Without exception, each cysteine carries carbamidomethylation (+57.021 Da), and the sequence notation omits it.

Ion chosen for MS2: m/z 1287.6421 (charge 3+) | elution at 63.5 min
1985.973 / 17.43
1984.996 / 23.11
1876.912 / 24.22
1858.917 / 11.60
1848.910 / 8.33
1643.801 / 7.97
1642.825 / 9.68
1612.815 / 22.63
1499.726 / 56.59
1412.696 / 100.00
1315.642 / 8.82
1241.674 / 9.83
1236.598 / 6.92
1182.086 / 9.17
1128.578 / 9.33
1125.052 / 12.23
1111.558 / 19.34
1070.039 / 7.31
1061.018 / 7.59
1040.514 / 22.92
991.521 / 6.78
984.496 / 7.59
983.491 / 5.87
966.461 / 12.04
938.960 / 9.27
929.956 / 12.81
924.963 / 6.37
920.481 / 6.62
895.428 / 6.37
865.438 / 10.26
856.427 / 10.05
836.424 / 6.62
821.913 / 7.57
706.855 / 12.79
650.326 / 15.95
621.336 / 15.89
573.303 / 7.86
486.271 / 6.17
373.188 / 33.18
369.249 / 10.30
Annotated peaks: y13 (1412.696), y14 (1499.726), int PFQ (373.188), b19 (1876.912), y18 (1984.996), y9 (1040.514), y15 (1612.815), y10 (1111.558), y5 (621.336), b19-H2O++ (929.956), y13++ (706.855), b22++ (1125.052), y8-NH3 (966.461), b19-H2O (1858.917), b4 (369.249), b18++ (865.438), b18-H2O++ (856.427), b12 (1241.674), b17 (1642.825), b11 (1128.578), b19++ (938.960), y12 (1315.642), int PFQLS (573.303), y18-NH3++ (984.496), b21++ (1061.018), b17++ (821.913), b10 (991.521), b9 (920.481), y7 (836.424), int PFQL (486.271), y8 (983.491)
Assignment: IAALLDEGHAHLGSAGESFPFQLSPGFAGFNTPTTFR
Assignment confidence: 0.99
Other contenders: n/a
PTMs: none | Formula: C177H258N46O52 | Monoisotopic mass: 3859.8958 Da | Precursor mass error: +2.2 ppm | Intensity explained: 86% | Backbone bonds with an ion: 18 of 36 | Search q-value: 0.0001 | Protein: Lipoprotein (MXAN_4747, Q1D364) | Position in protein: 189-225 | Precursor neutral mass: 3859.904 Da | Order not fixed by the main ion series: I1-L4, L5-H9, G13-E17, P20-F21, G26-F27, N31-T32, P33-R37

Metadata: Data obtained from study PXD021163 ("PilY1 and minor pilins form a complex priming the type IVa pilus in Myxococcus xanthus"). Source organism: Myxococcus xanthus DK 1622. The sample: strain: DK1622 derivative. Enzymatic digestion was performed using trypsin. The peptides were measured on Q Exactive.